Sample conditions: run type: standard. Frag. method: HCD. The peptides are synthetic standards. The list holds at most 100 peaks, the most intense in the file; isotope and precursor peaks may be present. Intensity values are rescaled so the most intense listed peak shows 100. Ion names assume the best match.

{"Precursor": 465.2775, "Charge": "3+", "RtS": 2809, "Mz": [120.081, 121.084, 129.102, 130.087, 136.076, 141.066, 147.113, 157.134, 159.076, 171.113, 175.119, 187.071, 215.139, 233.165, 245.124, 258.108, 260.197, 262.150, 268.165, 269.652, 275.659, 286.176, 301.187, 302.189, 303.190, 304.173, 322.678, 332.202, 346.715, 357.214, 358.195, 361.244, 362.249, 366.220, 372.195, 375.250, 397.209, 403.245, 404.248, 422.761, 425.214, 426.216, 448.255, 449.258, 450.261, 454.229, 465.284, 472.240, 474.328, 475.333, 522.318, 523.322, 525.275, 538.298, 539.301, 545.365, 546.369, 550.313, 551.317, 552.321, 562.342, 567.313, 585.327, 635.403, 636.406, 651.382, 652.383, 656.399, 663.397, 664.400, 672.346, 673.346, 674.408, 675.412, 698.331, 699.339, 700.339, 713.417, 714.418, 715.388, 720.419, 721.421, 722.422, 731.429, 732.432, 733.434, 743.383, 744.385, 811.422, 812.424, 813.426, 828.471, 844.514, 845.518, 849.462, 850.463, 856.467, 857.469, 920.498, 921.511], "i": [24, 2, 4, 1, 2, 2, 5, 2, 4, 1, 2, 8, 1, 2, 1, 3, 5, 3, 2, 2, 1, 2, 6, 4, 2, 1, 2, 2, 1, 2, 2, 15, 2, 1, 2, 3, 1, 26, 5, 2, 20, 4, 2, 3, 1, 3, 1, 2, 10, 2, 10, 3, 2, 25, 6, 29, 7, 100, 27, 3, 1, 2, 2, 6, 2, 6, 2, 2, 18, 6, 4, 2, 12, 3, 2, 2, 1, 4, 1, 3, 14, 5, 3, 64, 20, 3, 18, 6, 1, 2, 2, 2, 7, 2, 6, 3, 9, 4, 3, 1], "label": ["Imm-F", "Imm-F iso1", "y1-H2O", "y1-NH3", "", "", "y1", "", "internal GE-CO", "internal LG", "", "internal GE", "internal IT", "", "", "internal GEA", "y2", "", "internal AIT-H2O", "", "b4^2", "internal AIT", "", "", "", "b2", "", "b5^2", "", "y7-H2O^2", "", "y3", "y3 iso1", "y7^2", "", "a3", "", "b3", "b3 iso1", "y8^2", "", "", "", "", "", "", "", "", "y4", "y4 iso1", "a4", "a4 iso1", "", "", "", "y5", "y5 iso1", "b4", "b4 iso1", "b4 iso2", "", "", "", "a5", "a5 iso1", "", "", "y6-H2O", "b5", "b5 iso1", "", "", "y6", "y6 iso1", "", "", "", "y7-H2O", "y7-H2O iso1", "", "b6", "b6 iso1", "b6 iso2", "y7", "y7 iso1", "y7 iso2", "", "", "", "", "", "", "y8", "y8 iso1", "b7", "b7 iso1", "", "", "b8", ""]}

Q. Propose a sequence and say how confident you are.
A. RFVFLGEAITLK
Match confidence: 99%

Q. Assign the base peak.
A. At m/z 550.313 the ion is b4, which denotes the first 4 residues (RFVF), charge 1+.

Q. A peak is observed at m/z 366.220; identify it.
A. The ion y7^2 accounts for m/z 366.220: the last 7 residues (GEAITLK), charge 2+.

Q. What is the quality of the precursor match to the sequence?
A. Calc. m/z 465.2783, error -1.6 ppm.

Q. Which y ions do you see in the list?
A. y1, y2, y3, y4, y5, y6, y7 and y8.